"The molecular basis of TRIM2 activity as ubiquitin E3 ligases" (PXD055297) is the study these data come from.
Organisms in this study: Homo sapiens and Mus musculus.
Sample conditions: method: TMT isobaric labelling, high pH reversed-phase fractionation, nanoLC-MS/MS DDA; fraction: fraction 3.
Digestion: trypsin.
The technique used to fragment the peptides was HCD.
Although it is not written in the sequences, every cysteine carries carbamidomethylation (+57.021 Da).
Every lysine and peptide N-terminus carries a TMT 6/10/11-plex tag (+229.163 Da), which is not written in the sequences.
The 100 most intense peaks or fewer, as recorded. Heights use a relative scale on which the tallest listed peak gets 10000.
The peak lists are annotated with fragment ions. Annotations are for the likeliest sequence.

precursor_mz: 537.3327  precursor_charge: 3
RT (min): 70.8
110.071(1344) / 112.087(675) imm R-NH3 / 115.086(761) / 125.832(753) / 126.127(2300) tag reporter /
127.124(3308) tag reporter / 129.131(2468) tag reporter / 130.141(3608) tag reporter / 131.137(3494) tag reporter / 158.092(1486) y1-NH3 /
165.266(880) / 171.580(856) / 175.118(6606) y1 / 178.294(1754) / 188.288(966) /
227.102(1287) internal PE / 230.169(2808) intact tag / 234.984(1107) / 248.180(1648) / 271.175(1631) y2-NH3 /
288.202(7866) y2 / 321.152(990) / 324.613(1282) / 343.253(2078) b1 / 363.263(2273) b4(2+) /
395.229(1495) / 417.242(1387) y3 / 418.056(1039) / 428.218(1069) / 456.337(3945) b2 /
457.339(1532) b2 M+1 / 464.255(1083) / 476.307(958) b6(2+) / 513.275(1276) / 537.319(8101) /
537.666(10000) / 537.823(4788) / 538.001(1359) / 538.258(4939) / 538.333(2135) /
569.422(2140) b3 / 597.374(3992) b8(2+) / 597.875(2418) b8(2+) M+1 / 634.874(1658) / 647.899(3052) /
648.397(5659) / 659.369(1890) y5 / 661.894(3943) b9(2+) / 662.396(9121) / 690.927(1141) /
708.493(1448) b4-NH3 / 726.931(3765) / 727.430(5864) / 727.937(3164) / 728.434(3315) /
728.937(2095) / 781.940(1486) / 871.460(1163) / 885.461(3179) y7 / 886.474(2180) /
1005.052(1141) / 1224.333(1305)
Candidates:
* ILLRPELEELR 99%
Chemical formula: C70[13C]4H129N18[15N]O20
Precursor mass error: -0.2 ppm
Bonds covered: 8 of 10
Observed mass: 1608.976 Da
Cleavage: one end was not made by the enzyme